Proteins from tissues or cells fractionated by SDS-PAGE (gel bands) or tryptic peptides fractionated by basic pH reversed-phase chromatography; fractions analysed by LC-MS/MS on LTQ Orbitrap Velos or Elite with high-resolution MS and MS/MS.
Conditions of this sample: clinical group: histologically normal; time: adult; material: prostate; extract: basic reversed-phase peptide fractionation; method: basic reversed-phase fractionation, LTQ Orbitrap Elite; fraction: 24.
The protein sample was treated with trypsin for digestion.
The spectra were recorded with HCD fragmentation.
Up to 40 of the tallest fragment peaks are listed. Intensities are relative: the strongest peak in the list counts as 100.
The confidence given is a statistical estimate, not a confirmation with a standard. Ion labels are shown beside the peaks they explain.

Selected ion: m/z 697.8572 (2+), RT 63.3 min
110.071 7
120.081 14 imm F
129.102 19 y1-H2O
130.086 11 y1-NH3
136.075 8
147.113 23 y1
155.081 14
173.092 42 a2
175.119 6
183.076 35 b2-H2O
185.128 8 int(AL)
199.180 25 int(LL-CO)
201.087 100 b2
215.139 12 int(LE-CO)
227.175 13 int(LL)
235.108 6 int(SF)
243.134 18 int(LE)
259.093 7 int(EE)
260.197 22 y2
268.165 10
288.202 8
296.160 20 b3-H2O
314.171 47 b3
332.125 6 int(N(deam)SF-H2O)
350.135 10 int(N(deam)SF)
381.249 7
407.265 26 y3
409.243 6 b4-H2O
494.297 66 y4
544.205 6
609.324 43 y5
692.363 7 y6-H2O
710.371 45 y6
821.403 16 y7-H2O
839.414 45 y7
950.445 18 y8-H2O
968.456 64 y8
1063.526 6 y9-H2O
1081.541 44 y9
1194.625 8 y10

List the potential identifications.
EALLEETN(deam)SFLK - 0.99

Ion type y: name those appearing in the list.
y1, y2, y3, y4, y5, y6, y7, y8, y9 and y10.

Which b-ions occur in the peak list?
b2 and b3.

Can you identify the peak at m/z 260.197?
m/z 260.197 is y2: the last 2 residues (LK), charge 1+.

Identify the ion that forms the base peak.
Identity of m/z 201.087: b2 - the first 2 residues (EA), charge 1+.